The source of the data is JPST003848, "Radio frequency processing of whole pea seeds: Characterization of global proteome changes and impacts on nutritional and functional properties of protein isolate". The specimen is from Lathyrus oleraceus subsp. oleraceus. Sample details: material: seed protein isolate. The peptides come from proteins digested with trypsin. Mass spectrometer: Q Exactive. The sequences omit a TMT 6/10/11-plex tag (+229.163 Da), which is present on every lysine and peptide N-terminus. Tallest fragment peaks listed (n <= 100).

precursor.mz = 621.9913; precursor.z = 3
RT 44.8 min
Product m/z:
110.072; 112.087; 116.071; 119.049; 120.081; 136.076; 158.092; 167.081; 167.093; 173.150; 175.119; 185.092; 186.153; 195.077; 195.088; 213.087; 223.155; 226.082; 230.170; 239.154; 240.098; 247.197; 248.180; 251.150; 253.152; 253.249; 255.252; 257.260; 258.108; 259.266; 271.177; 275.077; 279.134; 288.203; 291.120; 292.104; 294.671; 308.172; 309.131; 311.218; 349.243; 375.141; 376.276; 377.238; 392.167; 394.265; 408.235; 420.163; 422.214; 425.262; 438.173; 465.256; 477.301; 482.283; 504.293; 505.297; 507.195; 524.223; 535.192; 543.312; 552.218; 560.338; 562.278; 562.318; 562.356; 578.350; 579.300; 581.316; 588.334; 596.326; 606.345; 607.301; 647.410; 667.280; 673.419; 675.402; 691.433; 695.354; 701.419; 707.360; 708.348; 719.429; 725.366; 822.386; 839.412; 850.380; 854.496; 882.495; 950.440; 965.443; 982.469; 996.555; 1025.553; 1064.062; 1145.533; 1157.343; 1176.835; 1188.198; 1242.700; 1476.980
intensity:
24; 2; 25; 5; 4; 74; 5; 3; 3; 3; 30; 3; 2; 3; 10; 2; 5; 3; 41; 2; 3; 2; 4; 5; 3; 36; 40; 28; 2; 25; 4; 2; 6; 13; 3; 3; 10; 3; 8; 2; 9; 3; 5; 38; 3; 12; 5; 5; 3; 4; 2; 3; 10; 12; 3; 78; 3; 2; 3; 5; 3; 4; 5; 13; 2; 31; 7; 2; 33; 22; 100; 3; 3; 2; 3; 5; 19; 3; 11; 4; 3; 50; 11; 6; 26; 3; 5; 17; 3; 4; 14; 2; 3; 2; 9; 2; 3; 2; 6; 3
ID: FQTLYE(me)NENGHIR
Match confidence: very likely
Elemental formula: C80[13C]4H127N22[15N]O25
Calculated monoisotopic mass: 1862.9478 Da
Explained intensity: 70%
Backbone bonds with an ion: 12 of 12
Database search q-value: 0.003
Observed mass: 1862.952 Da
Marked peaks:
H immonium 110.072
R-NH3 immonium 112.087
F immonium 120.081
Y immonium 136.076
y1-NH3 158.092
internal GH-CO 167.093
y1 175.119
internal GH 195.088
internal HI-CO 223.155
whole tag 230.170
internal E(me)N-H2O 240.098
internal HI 251.150
internal E(me)N 258.108
y2-NH3 271.177
y2 288.203
internal GHI 308.172
internal NGH 309.131
a1 349.243
b1 377.238
y3-NH3 408.235
internal NGHI 422.214
y3 425.262
internal ENGH 438.173
y4-NH3 465.256
a2 477.301
y4 482.283
b2 505.297
a3 578.350
y5-NH3 579.300
b3-H2O 588.334
y5 596.326
b3 606.345
a4 691.433
b4-H2O 701.419
y6-H2O 707.360
y6-NH3 708.348
b4 719.429
y6 725.366
y7-NH3 822.386
y7 839.412
a5 854.496
b5 882.495
y8-NH3 965.443
y8 982.469
b6 1025.553
y9 1145.533